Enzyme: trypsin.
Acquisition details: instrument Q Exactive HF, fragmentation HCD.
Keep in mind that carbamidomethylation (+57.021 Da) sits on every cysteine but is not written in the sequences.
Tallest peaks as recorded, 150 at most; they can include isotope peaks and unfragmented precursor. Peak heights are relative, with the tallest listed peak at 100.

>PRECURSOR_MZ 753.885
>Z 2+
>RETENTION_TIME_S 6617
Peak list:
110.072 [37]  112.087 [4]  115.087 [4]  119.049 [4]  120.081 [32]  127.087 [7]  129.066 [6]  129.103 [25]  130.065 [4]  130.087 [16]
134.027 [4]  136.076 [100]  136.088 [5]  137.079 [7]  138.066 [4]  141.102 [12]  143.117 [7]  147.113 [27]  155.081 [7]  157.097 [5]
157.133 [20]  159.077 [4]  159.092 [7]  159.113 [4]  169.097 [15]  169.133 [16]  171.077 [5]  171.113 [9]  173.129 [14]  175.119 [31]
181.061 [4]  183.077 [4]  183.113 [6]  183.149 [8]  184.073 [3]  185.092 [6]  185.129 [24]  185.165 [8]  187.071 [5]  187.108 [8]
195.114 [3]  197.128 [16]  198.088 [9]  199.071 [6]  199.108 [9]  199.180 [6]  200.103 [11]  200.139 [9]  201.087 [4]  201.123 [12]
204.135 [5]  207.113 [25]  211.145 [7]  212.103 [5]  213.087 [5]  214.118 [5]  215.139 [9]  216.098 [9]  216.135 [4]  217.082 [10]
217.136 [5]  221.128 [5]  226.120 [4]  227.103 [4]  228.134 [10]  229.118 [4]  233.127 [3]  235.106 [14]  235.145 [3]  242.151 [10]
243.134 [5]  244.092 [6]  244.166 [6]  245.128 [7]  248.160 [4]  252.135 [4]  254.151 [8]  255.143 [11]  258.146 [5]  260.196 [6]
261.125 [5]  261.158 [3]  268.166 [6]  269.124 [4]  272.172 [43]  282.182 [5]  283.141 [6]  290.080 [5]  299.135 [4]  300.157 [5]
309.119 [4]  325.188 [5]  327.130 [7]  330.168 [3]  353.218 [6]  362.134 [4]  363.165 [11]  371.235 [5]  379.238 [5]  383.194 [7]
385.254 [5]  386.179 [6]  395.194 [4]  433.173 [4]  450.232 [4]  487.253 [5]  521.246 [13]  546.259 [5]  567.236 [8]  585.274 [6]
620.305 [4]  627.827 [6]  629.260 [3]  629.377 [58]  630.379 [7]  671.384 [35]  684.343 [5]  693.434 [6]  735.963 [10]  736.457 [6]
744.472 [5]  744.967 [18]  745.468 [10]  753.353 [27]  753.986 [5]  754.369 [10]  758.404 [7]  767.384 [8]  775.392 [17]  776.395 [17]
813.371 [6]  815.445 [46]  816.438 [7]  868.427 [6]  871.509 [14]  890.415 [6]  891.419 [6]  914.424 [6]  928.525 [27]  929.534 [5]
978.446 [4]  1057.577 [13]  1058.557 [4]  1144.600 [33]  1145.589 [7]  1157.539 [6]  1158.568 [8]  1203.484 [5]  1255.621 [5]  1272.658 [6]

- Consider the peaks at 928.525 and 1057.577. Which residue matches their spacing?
  The gap comes to 129.052. The residue that fits is glutamate (E), residue mass 129.043.

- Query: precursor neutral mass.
  Result 1505.755 Da; calc: (m/z − 1.00728) × 2.

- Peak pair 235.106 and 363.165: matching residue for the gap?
  The residue matching the gap of 128.059 is glutamine (Q), residue mass 128.059.

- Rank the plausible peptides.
  YAQSEIGEPFIPR
ID confidence: confident

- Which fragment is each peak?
  112.087  immonium R-17
120.081  immonium F
136.076  immonium Y
137.079  immonium Y isotope
175.119  y1
207.113  a2
235.106  b2
255.143  y2-17
272.172  y2
300.157  internal-EIG
330.168  internal-SEI
363.165  b3
385.254  y3
433.173  b4-17
487.253  internal-EPFI
627.827  y11-18^2+
629.377  y5
630.379  y5 isotope
815.445  y7
928.525  y8
929.534  y8 isotope
1057.577  y9
1144.600  y10
1255.621  y11-17
1272.658  y11